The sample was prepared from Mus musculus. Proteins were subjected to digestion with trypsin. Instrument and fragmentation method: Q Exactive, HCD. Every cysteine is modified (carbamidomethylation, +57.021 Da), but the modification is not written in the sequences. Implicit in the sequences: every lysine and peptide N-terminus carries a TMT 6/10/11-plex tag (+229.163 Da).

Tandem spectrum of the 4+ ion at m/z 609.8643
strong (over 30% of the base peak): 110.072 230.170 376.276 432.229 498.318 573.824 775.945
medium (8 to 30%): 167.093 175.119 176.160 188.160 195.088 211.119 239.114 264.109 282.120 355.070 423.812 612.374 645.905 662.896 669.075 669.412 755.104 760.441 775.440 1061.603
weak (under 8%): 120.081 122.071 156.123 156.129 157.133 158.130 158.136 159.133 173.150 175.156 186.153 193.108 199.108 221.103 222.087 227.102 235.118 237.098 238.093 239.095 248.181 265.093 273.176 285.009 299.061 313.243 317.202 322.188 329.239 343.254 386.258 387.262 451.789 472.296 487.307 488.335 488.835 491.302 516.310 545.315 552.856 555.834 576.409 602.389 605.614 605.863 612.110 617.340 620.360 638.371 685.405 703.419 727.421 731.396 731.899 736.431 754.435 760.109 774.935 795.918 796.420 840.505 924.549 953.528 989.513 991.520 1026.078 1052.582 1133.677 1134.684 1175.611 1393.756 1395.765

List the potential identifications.
SDLKEDSVEELKK
Conf.: secure, 99%

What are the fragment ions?
y1 376.276
y3^2+ 423.812
y4^2+ 488.335
y5^2+ 552.856
y6^2+ 602.389
y7^2+ 645.905
y8^2+ 703.419
y11^3+ 669.075
b1 317.202
b2 432.229
b3 545.315
b4^2+ 451.789
b5^2+ 516.310
b6^2+ 573.824
b7^2+ 617.340
b9^2+ 731.396
b10^2+ 795.918
p-NH3^4+ 605.614
whole tag 230.170
p-NH3^4+ isotope 605.863
y11^3+ isotope 669.412
b9^2+ isotope 731.899
b10^2+ isotope 796.420

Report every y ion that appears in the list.
y1, y3, y4, y5, y6, y7, y8 and y11.